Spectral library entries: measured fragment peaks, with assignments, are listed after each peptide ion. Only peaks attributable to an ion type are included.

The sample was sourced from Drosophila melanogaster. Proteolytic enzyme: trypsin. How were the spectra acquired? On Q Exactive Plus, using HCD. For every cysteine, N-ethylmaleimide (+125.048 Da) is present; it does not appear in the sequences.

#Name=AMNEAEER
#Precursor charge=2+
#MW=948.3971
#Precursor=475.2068
Peak: 87.056, Intensity: 14 (N immonium)
Peak: 104.053, Intensity: 14 (M immonium)
Peak: 175.090, Intensity: 100 (a(2))
Peak: 175.119, Intensity: 25 (y(1))
Peak: 203.085, Intensity: 33 (b(2))
Peak: 304.162, Intensity: 12 (y(2))
Peak: 433.205, Intensity: 12 (y(3))
Peak: 504.242, Intensity: 38 (y(4))
Peak: 633.285, Intensity: 19 (y(5))
Peak: 730.300, Intensity: 15 (y(6)-NH3)
Peak: 747.328, Intensity: 85 (y(6))
Reliability: very high